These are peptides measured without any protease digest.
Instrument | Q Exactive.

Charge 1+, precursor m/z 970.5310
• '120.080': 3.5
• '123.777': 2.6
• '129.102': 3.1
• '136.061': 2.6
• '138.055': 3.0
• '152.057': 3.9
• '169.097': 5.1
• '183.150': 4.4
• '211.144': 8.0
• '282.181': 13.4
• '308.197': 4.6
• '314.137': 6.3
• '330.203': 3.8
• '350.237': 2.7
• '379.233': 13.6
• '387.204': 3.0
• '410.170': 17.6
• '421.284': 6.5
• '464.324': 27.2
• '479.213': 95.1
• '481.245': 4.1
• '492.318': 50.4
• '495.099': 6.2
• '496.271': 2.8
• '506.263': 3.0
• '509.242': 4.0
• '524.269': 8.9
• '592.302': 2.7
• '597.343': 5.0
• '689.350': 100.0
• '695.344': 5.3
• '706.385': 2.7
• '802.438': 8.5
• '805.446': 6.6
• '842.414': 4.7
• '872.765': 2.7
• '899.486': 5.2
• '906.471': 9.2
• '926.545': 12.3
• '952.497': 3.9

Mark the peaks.
479.21 (y(4)), 592.30 (y(5) +L), 689.35 (y(6) +P), 802.44 (y(7) +L), 899.49 (y(8) +P), 169.10 (b(2) +AP), 282.18 (b(3) +L), 379.23 (b(4) +P), 492.32 (b(5) +L), 805.45 (b(8) +PSE), 464.32 (a(5)), 183.15 (internal PL-CO), 211.14 (internal PL), 308.20 (internal PLP), 314.14 (internal PSE), 421.28 (internal PLPL), 524.27 (internal PLPSE), 120.08 (F immonium)

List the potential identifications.
APLPLPSEF
Conf.: very high
Also possible: none found

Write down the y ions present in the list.
y4, y5, y6, y7 and y8.

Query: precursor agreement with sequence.
By calculation the m/z is 970.5244, which means an error of +6.8 ppm.

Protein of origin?
Golgi reassembly-stacking protein 2 (GORASP2, Q9H8Y8), residues 356 to 364.

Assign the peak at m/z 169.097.
For m/z 169.097, the assignment is b(2): the first 2 residues (AP), charge 1+.